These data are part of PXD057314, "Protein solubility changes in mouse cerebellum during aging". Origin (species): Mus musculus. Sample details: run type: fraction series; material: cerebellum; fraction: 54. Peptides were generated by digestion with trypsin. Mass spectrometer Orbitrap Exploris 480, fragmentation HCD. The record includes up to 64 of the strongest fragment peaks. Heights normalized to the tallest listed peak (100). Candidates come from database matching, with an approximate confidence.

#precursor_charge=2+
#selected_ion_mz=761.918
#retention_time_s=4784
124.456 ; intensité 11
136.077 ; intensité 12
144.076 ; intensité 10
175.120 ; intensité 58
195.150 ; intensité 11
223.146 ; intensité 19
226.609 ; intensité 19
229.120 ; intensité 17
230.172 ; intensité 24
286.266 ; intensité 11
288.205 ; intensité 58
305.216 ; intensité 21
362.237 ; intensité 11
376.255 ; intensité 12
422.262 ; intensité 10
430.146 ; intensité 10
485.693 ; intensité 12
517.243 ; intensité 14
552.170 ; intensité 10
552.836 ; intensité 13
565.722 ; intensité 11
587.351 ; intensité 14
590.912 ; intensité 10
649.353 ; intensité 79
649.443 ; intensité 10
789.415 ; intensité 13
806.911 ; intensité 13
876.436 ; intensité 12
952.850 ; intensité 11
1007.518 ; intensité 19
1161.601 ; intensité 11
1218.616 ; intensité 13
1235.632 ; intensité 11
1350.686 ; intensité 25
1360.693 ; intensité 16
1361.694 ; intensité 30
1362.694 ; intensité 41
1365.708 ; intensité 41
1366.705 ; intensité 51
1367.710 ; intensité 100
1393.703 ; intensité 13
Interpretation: [TMTpro]-GPQFGSEVELR
Reliability: 0.99
Modified residues: a TMTpro tag on the N-terminus | Theoretical neutral mass: 1521.8112 Da | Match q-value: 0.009 | Taxon: Mus musculus | Observed mass: 1521.821 Da | Order not fixed by the main ion series: P2-Q3, G5-E7, V8-E9
Peak identities: 175.120 = y1, 288.205 = y2, 789.415 = y7, 1161.601 = y10, 362.237 = b1, 587.351 = b3, 1007.518 = b7, 1235.632 = b9, 517.243 = internal PQFGS, 305.216 = intact tag